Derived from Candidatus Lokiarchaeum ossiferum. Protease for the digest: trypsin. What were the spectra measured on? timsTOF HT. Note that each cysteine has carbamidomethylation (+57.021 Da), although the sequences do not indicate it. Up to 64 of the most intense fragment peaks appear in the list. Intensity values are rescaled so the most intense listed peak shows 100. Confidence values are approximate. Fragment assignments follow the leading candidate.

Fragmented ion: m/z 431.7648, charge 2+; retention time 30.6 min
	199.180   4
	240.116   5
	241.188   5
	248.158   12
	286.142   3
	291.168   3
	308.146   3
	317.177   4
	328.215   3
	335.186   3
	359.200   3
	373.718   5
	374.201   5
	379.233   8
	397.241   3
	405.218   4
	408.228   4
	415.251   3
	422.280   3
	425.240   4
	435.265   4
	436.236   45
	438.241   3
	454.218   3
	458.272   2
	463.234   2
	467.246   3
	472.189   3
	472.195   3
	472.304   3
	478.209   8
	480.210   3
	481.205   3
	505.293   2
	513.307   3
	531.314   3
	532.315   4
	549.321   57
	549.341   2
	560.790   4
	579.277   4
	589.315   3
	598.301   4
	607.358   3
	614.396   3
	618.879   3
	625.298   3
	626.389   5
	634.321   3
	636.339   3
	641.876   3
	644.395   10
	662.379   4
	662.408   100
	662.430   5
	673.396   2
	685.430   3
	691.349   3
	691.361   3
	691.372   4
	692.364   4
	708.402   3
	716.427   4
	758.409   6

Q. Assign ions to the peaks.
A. y2 +TK = 248.16; y3 +S = 335.19; y4 +T = 436.24; y5 +L = 549.32; y6 +L = 662.41; b7 = 716.43; y3-H2O = 317.18; y5-H2O = 531.31; y6-H2O = 644.40; internal LLTS = 415.25

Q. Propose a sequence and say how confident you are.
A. SILLTSTK - confident, 99%

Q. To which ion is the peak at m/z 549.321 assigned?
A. At m/z 549.321: y5, corresponding to the last 5 residues (LTSTK), charge 1+.

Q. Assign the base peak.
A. The ion y6 accounts for m/z 662.408: the last 6 residues (LLTSTK), charge 1+.

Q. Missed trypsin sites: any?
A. There are none.